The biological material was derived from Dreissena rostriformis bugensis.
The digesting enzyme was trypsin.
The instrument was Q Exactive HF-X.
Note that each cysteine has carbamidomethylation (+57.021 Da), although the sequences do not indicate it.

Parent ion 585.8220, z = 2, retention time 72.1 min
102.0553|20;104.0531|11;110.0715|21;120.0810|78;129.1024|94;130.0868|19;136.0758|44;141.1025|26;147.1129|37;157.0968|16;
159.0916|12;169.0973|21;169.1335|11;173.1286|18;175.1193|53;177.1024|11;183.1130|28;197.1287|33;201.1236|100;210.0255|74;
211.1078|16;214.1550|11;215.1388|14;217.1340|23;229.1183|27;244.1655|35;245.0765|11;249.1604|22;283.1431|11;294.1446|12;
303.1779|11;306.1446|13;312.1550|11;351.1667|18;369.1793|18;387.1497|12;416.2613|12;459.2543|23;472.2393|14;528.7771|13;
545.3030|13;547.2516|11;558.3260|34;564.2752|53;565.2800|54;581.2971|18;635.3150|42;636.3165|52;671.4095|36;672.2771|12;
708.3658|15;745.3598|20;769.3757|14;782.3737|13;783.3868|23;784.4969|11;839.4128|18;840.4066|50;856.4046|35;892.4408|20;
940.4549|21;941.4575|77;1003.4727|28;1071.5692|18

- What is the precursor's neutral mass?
  The neutral mass is 1169.629 Da, from (m/z − 1.00728) × 2.

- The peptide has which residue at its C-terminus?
  K, lysine.

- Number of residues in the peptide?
  The peptide is 11 residues long.

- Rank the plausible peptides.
  VGDDLLVTNPK (99%)

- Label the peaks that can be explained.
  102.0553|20 ?;104.0531|11 ?;110.0715|21 ?;120.0810|78 ?;129.1024|94 a2;130.0868|19 y1-NH3;136.0758|44 ?;141.1025|26 ?;147.1129|37 y1;157.0968|16 b2;
159.0916|12 ?;169.0973|21 ?;169.1335|11 ?;173.1286|18 ?;175.1193|53 ?;177.1024|11 ?;183.1130|28 ?;197.1287|33 ?;201.1236|100 ?;210.0255|74 ?;
211.1078|16 ?;214.1550|11 ?;215.1388|14 ?;217.1340|23 ?;229.1183|27 ?;244.1655|35 y2;245.0765|11 ?;249.1604|22 ?;283.1431|11 ?;294.1446|12 ?;
303.1779|11 ?;306.1446|13 ?;312.1550|11 ?;351.1667|18 ?;369.1793|18 ?;387.1497|12 b4;416.2613|12 ?;459.2543|23 y4;472.2393|14 ?;528.7771|13 ?;
545.3030|13 ?;547.2516|11 ?;558.3260|34 y5;564.2752|53 ?;565.2800|54 ?;581.2971|18 ?;635.3150|42 ?;636.3165|52 ?;671.4095|36 y6;672.2771|12 ?;
708.3658|15 ?;745.3598|20 ?;769.3757|14 ?;782.3737|13 ?;783.3868|23 ?;784.4969|11 y7;839.4128|18 ?;840.4066|50 ?;856.4046|35 ?;892.4408|20 ?;
940.4549|21 ?;941.4575|77 ?;1003.4727|28 ?;1071.5692|18 y10

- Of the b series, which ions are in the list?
  b2 and b4.